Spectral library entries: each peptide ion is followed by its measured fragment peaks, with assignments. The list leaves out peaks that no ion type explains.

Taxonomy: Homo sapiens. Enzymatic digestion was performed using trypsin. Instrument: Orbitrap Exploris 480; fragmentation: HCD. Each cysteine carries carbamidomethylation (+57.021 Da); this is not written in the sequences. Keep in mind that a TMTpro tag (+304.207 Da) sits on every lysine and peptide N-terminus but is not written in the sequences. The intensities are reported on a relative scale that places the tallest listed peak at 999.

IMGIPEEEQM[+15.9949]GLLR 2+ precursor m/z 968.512
158.092 30 y1-NH3
175.119 194 y1
288.202 32 y2
305.214 207 intact tag
390.303 169 a1
418.298 363 b1
458.307 55 y4
549.339 146 b2
606.359 284 b3
669.403 77 y6-CH4SO
691.448 158 a4
719.443 403 b4
798.444 74 y7-CH4SO
927.492 67 y8-CH4SO
936.513 999 prec-CH4SO^2
945.542 32 b6
1056.529 33 y9-CH4SO
1074.581 32 b7
1153.583 446 y10-CH4SO
1217.580 144 y10
1266.665 41 y11-CH4SO
1323.689 132 y12-CH4SO
1454.728 265 y13-CH4SO
1518.728 49 y13
Confidence: secure, 99%

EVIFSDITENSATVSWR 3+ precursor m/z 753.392
120.081 999 Imm-F
159.092 141 Imm-W
175.119 231 y1
274.118 93 int. SW
305.214 181 intact tag
448.232 142 y3
533.325 363 b2
646.408 644 b3
648.345 188 y5
719.384 154 y6
793.479 145 b4
806.415 112 y7
920.458 284 y8
995.537 636 b6
1032.476 101 y9-NH3
1150.546 295 y10
Confidence: secure, 99%